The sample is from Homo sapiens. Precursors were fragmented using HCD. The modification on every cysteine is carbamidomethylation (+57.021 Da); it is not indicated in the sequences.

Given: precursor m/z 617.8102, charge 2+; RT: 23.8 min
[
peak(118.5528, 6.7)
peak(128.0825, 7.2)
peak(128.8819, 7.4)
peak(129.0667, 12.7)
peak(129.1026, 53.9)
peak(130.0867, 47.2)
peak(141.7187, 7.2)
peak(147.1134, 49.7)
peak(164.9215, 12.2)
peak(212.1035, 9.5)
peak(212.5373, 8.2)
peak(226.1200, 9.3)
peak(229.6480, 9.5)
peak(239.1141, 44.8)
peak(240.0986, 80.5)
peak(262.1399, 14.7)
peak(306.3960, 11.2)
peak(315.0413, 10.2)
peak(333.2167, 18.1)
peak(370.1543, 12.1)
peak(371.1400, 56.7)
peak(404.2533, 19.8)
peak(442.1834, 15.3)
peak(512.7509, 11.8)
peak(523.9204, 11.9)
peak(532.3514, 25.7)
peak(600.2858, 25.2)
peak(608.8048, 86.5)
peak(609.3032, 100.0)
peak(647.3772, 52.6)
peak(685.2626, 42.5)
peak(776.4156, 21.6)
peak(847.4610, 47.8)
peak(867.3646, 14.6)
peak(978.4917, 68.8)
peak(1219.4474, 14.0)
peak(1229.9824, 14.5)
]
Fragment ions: 147.1134 y1, 333.2167 y3, 404.2533 y4, 532.3514 y5, 647.3772 y6, 776.4156 y7, 847.4610 y8, 978.4917 y9, 129.1026 y1-H2O, 130.0867 y1-NH3, 239.1141 b2-H2O, 240.0986 b2-NH3, 370.1543 b3-H2O, 371.1400 b3-NH3, 442.1834 b4-NH3, 685.2626 b6-H2O, 608.8048 prec-H2O²⁺, 609.3032 prec-NH3²⁺
Best match: QQMAEDKASVK
Confidence in the match: 0.99
Calculated mass: 1233.6023 Da
Bond coverage: 8 of 10
Observed mass: 1233.606 Da